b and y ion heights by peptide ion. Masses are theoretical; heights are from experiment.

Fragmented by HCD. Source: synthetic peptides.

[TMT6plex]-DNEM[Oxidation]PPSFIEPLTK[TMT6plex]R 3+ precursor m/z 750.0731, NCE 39
175.119 / 31 "y1"
266.692 / 2 "y2^2"
345.197 / 30 "b1"
422.284 / 100 "y5^2"
459.240 / 28 "b2"
486.806 / 8 "y6^2"
532.377 / 3 "y2"
543.348 / 4 "y7^2"
588.283 / 88 "b3"
616.882 / 9 "y8^2"
633.424 / 5 "y3"
660.398 / 4 "y9^2"
708.924 / 19 "y10^2"
735.318 / 39 "b4"
746.509 / 3 "y4"
757.451 / 45 "y11^2"
843.561 / 53 "y5"
972.604 / 17 "y6"
1037.550 / 2 "b14^2"
1085.688 / 10 "y7"
1163.524 / 2 "b8"
1232.756 / 4 "y8"
1319.788 / 5 "y9"
1416.841 / 8 "y10"
1513.894 / 6 "y11"

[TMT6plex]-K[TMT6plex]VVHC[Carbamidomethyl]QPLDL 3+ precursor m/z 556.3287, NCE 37
132.102 / 7 "y1"
247.129 / 7 "y2"
294.218 / 3 "b1^2"
343.752 / 12 "b2^2"
360.213 / 2 "y3"
393.286 / 46 "b3^2"
457.266 / 6 "y4"
461.816 / 100 "b4^2"
541.831 / 48 "b5^2"
587.428 / 7 "b1"
605.860 / 42 "b6^2"
654.387 / 1 "b7^2"
686.497 / 6 "b2"
710.929 / 1 "b8^2"
768.442 / 2 "b9^2"
785.565 / 10 "b3"
922.624 / 3 "b4"

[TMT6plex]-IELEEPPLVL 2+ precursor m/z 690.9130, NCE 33
132.102 / 1 "y1"
231.170 / 14 "y2"
343.254 / 2 "b1"
441.307 / 2 "y4"
472.297 / 5 "b2"
538.360 / 15 "y5"
585.381 / 9 "b3"
714.424 / 18 "b4"
843.466 / 100 "b5"
940.519 / 6 "b6"
1150.656 / 12 "b8"

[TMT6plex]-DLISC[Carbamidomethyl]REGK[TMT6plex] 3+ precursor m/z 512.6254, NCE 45
345.197 / 100 "b1"
359.724 / 3 "y4^2"
376.276 / 55 "y1"
433.297 / 52 "y2"
439.739 / 4 "y5^2"
458.281 / 82 "b2"
483.255 / 6 "y6^2"
487.768 / 5 "b6^2"
539.797 / 4 "y7^2"
562.340 / 38 "y3"
571.365 / 40 "b3"
596.339 / 31 "y8^2"
658.397 / 19 "b4"
818.428 / 4 "b5"
965.504 / 3 "y6"

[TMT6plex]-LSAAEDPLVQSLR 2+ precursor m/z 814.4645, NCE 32
175.119 / 12 "y1"
288.203 / 2 "y2"
343.254 / 23 "b1"
375.235 / 2 "y3"
430.286 / 11 "b2"
501.323 / 9 "b3"
503.294 / 3 "y4"
572.361 / 7 "b4"
602.362 / 2 "y5"
701.403 / 9 "b5"
812.499 / 100 "y7"
816.430 / 73 "b6"
913.483 / 1 "b7"
927.526 / 4 "y8"
1026.567 / 6 "b8"
1056.568 / 3 "y9"
1125.635 / 4 "b9"
1127.605 / 4 "y10"
1198.643 / 4 "y11"
1253.694 / 1 "b10"
1285.675 / 12 "y12"
1453.810 / 1 "b12"

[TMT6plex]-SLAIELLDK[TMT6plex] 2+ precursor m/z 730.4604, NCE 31
317.202 / 19 "b1"
376.276 / 100 "y1"
430.286 / 24 "b2"
491.303 / 25 "y2"
501.323 / 43 "b3"
604.387 / 24 "y3"
614.407 / 34 "b4"
717.471 / 30 "y4"
743.450 / 42 "b5"
846.513 / 36 "y5"
856.534 / 28 "b6"
959.597 / 25 "y6"
969.618 / 20 "b7"
1030.635 / 28 "y7"
1084.645 / 64 "b8"
1143.719 / 15 "y8"

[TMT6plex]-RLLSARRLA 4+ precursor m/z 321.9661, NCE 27
193.639 / 41 "b1^2"
203.139 / 6 "y2"
250.181 / 9 "b2^2"
258.174 / 3 "y4^2"
293.693 / 18 "y5^2"
306.723 / 22 "b3^2"
309.541 / 24 "b6^3"
337.209 / 100 "y6^2"
350.239 / 36 "b4^2"
359.240 / 17 "y3"
361.575 / 33 "b7^3"
385.758 / 9 "b5^2"
393.751 / 97 "y7^2"
399.270 / 14 "b8^3"
450.293 / 48 "y8^2"
463.809 / 13 "b6^2"

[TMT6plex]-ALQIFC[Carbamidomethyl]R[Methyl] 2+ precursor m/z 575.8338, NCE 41
189.135 / 80 "y1"
301.207 / 63 "b1"
349.165 / 9 "y2"
369.192 / 2 "y5^2"
414.291 / 45 "b2"
496.234 / 8 "y3"
542.350 / 100 "b3"
609.318 / 9 "y4"
655.434 / 39 "b4"
737.376 / 8 "y5"
802.502 / 11 "b5"
850.460 / 11 "y6"
962.533 / 2 "b6"

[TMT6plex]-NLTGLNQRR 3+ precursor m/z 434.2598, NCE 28
166.114 / 4 "y2^2"
175.119 / 53 "y1"
230.143 / 8 "y3^2"
287.164 / 8 "y4^2"
331.220 / 4 "y2"
343.706 / 7 "y5^2"
344.213 / 21 "b1"
372.217 / 7 "y6^2"
422.741 / 8 "y7^2"
457.297 / 41 "b2"
459.279 / 6 "y3"
479.283 / 13 "y8^2"
558.345 / 15 "b3"
563.830 / 64 "b8^2"
573.322 / 100 "y4"
615.366 / 73 "b4"
728.450 / 15 "b5"
842.493 / 3 "b6"

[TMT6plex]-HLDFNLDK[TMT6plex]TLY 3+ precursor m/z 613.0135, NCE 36
182.081 / 7 "y1"
184.118 / 2 "b1^2"
240.660 / 3 "b2^2"
295.165 / 4 "y2"
298.174 / 69 "b3^2"
367.229 / 40 "b1"
371.708 / 18 "b4^2"
428.729 / 50 "b5^2"
480.313 / 20 "b2"
485.271 / 9 "b6^2"
542.785 / 5 "b7^2"
595.340 / 100 "b3"
721.414 / 17 "b8^2"
742.409 / 29 "b4"
753.471 / 22 "y4"
771.938 / 11 "b9^2"
856.451 / 45 "b5"
868.498 / 27 "y5"
969.536 / 2 "b6"
981.582 / 10 "y6"
1084.562 / 10 "b7"
1095.625 / 3 "y7"

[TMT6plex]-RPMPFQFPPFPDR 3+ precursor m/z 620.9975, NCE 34
175.119 / 68 "y1"
307.686 / 6 "b3^2"
316.164 / 9 "y5^2"
356.212 / 7 "b4^2"
364.690 / 63 "y6^2"
386.271 / 8 "b1"
387.199 / 11 "y3"
429.747 / 16 "b5^2"
493.776 / 100 "b6^2"
534.267 / 6 "y4"
567.310 / 69 "b7^2"
614.365 / 4 "b3"
615.836 / 23 "b8^2"
631.320 / 62 "y5"
664.363 / 7 "b9^2"
728.373 / 92 "y6"
737.897 / 19 "b10^2"
843.937 / 32 "b12^2"
858.486 / 7 "b5"
875.441 / 14 "y7"
986.544 / 19 "b6"
1003.500 / 6 "y8"
1133.613 / 15 "b7"